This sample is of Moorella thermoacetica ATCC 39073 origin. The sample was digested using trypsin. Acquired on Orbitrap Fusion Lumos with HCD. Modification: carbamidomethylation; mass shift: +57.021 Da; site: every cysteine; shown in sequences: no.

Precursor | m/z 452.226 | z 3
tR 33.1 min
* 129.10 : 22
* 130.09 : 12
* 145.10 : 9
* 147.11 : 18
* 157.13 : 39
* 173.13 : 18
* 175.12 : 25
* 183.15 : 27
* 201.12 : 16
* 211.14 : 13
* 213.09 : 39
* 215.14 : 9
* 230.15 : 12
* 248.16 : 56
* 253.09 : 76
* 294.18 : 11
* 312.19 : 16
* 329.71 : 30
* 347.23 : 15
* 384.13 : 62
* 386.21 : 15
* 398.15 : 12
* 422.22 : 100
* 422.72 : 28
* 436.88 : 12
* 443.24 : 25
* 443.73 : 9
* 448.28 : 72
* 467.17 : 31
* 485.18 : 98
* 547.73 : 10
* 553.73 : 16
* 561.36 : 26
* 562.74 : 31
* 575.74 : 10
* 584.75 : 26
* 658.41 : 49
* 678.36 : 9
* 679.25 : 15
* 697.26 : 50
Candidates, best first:
* DHMTPDPITVTK, near certain, 99%
Mods: none | Elemental formula: C58H95N15O20S | Share of listed intensity explained: 68% | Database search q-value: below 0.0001 | Measured neutral mass: 1353.656 Da
Peak assignments:
* 129.10 : 22 <y1-18>
* 130.09 : 12 <y1-17>
* 145.10 : 9 <?>
* 147.11 : 18 <y1>
* 157.13 : 39 <?>
* 173.13 : 18 <TV-28 internal>
* 175.12 : 25 <?>
* 183.15 : 27 <PI-28 internal>
* 201.12 : 16 <TV internal>
* 211.14 : 13 <PI internal>
* 213.09 : 39 <PD internal>
* 215.14 : 9 <IT internal>
* 230.15 : 12 <y2-18>
* 248.16 : 56 <y2>
* 253.09 : 76 <b2>
* 294.18 : 11 <PIT-18 internal>
* 312.19 : 16 <PIT internal>
* 329.71 : 30 <y6^2>
* 347.23 : 15 <y3>
* 384.13 : 62 <b3>
* 386.21 : 15 <?>
* 398.15 : 12 <?>
* 422.22 : 100 <?>
* 422.72 : 28 <?>
* 436.88 : 12 <?>
* 443.24 : 25 <?>
* 443.73 : 9 <?>
* 448.28 : 72 <y4>
* 467.17 : 31 <b4-18>
* 485.18 : 98 <b4>
* 547.73 : 10 <?>
* 553.73 : 16 <?>
* 561.36 : 26 <y5>
* 562.74 : 31 <?>
* 575.74 : 10 <?>
* 584.75 : 26 <?>
* 658.41 : 49 <y6>
* 678.36 : 9 <?>
* 679.25 : 15 <b6-18>
* 697.26 : 50 <b6>